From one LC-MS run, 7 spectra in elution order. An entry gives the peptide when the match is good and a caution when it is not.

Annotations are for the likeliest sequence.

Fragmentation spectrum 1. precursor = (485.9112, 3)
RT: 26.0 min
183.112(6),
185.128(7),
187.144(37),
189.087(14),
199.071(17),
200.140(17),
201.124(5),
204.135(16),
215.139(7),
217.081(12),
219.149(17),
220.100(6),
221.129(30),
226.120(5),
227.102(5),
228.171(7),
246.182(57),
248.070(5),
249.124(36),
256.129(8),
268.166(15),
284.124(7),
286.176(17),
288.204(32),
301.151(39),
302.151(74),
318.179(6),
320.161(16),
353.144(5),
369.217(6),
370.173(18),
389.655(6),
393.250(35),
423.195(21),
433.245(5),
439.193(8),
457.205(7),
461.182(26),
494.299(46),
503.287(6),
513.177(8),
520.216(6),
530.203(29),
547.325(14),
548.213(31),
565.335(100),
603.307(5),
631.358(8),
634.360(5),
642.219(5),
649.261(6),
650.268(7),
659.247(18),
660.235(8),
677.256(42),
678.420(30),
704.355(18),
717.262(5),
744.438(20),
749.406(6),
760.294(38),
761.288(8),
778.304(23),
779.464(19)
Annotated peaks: y2+ +VK (246.182), y3+ +F (393.250), y4+ +T (494.299), y5+ +A (565.335), y6+ +L (678.420), y7+ +T (779.464), b2+ +(+57.02)-KD (301.151), b3+ +C(+57.02) (461.182), b4+ +S (548.213), b5+ +E (677.256), b6+ +T (778.304), b6++ (389.655), y2-H2O+ (228.171), y5-H2O+ (547.325), b2-NH3+ (284.124), b4-H2O+ (530.203), b5-H2O+ (659.247), b5-NH3+ (660.235), b6-H2O+ (760.294), a4+ (520.216), a5+ (649.261), LA internal (185.128), TL-CO internal (187.144), SE-CO internal (189.087), SE-H2O internal (199.071), TL internal (215.139), SE internal (217.081), TF-CO internal (221.129), C(+57.02)S internal (248.070), TF internal (249.124), TLA-H2O internal (268.166), TLA internal (286.176), ATF-H2O internal (302.151), ATF internal (320.161), LATF internal (433.245)
Peptide: (+57.02)-KDC(+57.02)SETLATFVK
How sure: 70%

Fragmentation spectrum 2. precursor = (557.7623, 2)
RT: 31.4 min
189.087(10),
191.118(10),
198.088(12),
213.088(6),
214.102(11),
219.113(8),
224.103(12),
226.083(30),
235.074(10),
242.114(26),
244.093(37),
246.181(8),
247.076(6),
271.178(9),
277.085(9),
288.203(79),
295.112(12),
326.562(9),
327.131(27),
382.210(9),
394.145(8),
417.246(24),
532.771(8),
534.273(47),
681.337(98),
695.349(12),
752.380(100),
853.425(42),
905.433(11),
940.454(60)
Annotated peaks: y5+ (681.337), y6+ +A (752.380), y7+ +T (853.425), y8+ +S (940.454), b3-H2O+ (244.093), ST internal (189.087)
Peptide: SSSTAYM(+15.99)Q(-17.03)LK
How sure: 40%

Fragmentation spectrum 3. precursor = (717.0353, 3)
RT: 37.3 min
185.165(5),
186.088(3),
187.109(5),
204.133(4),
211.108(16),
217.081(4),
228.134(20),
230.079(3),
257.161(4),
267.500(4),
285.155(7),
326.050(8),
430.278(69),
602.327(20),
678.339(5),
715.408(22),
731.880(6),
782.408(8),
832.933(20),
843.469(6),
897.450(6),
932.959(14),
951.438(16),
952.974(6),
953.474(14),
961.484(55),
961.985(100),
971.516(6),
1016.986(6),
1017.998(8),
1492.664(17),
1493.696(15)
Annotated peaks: y4+ (430.278), y6+ +GD (602.327), y7+ +L (715.408), y8+ +Q (843.469), y9+ +Q (971.516), y13++ (731.880), y14++ +T (782.408), y15++ +T (832.933), y16++ +E (897.450), y17++ +A (932.959), y18++ +G (961.484), b2+ +VQ (228.134), b3+ +G (285.155), b9+ (951.438), y18-NH3++ (952.974), y19-NH3++ (1016.986), b2-NH3+ (211.108), a3+ (257.161), QG internal (186.088), GDG internal (230.079), y18++ M+1 (961.985)
Peptide: VQGAETTLEVQQQLGDGVVR with a sodium ion in place of a proton (+21.982 Da); the site is not settled
How sure: 90%

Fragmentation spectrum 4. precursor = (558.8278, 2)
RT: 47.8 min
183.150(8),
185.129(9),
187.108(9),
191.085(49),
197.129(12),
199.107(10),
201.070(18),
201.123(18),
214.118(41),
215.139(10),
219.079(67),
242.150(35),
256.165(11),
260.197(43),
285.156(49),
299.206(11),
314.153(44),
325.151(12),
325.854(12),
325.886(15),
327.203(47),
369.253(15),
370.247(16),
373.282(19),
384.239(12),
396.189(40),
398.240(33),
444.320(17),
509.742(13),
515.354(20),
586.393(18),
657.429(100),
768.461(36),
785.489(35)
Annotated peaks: y2+ +LK (260.197), y3+ +L (373.282), y4+ +A (444.320), y5+ +A (515.354), y6+ +A (586.393), y7+ +A (657.429), y8+ +Q (785.489), b2+ +MS (219.079), y8-NH3+ (768.461), b2-H2O+ (201.070), b3-H2O+ (314.153), a2+ (191.085), AL internal (185.129), SL internal (201.123), AAA internal (214.118), LQ internal (242.150), AAL internal (256.165), AAAA internal (285.156), AAAL internal (327.203), AALL internal (369.253)
Peptide: MSLQAAAALLK
How sure: 99%
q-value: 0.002
Source protein: Inactive rhomboid protein 2 (RHBDF2, Q6PJF5)
Species: Homo sapiens

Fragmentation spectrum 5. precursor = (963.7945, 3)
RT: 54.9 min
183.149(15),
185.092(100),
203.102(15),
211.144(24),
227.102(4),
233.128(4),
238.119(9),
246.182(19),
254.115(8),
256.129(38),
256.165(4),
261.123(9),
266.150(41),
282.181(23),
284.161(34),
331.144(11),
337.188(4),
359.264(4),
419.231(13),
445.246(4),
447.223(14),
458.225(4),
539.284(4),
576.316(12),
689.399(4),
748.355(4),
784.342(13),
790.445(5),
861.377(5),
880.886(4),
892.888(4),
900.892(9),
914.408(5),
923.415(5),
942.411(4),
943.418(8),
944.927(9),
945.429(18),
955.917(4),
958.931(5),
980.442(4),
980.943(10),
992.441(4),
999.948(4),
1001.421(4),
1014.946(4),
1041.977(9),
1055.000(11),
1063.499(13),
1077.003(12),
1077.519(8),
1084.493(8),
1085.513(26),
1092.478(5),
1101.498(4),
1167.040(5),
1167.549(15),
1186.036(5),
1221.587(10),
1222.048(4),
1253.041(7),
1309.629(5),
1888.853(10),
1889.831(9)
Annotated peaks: y2+ +VK (246.182), y3+ +L (359.264), y5+ +GC(+57.02) (576.316), y6+ +L (689.399), y7+ +T (790.445), y18+ (1888.853), y18++ (944.927), y19++ +A (980.442), y21++ +PL (1085.513), y22++ +Y (1167.040), b2+ +TT (203.102), b5+ +APS (458.225), y21-NH3++ (1077.003), b2-H2O+ (185.092), b3-H2O+ (256.129), b6-H2O+ (539.284), PSV-H2O internal (266.150), PLA internal (282.181), PSV internal (284.161), LGC(+57.02) internal (331.144), YPLA internal (445.246), PSVY internal (447.223), y18++ M+1 (945.429), y22++ M+1 (1167.549)
Peptide: TTAPSVYPLAPVC(+57.02)GDTTGSSVTLGC(+57.02)LVK plus a calcium ion in place of two protons (+37.947 Da), site not determined
How sure: 40%

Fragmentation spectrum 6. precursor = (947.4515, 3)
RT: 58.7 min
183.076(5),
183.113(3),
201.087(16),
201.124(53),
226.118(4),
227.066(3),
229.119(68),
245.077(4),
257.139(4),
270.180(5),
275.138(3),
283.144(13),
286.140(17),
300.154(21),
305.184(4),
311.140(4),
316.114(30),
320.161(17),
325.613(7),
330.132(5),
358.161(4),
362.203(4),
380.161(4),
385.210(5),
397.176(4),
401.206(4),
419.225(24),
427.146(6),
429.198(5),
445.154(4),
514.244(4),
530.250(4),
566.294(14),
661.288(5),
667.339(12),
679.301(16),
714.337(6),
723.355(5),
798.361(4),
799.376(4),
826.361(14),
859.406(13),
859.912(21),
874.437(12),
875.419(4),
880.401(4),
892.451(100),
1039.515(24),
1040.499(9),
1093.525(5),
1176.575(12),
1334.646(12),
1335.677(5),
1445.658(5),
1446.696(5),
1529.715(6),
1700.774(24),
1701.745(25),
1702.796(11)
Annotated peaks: y3+ +GTK (305.184), y4+ +G (362.203), y5+ +G (419.225), y6+ +F (566.294), y7+ +T (667.339), b2+ +AE (201.087), b3+ +D (316.114), b4+ +L (429.198), y6-NH3++ (275.138), b2-H2O+ (183.076), a4+ (401.206)
Peptide: AEDLAVYYC(+57.02)QQYYSYPRTFGGGTK via the M+3 peak
How sure: 85%
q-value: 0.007

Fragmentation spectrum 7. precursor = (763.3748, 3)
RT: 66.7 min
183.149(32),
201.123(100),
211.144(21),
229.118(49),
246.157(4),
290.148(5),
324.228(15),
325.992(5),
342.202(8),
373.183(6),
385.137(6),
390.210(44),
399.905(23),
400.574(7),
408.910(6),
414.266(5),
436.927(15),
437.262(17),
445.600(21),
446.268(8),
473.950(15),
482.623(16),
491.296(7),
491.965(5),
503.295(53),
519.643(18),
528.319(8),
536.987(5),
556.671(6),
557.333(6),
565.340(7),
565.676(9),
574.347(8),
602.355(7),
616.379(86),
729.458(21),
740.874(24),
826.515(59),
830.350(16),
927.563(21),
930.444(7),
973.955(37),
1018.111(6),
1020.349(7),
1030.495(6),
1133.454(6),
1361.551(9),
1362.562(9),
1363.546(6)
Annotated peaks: y2+ +AR (246.157), y4+ +GS (390.210), y5+ +I (503.295), y6+ +I (616.379), y7+ +I (729.458), y8+ +P (826.515), y9+ +T (927.563), y14++ (740.874), y17++ +TYD (930.444), y18++ +S (973.955), y19++ +L (1030.495), b2+ +DL (229.118), b3+ +L (342.202), b12+ (1361.551), y4-NH3+ (373.183), a2+ (201.123), PI-CO internal (183.149), PI internal (211.144), PII internal (324.228), b12+ M+1 (1362.562)
Peptide: DLLSTYDFPGDDTPIIIGSAR with a sodium ion in place of a proton (+21.982 Da) (unlocalised)
How sure: 90%

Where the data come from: Digestion: trypsin. Instrument used: Q Exactive. Fragmentation used: HCD.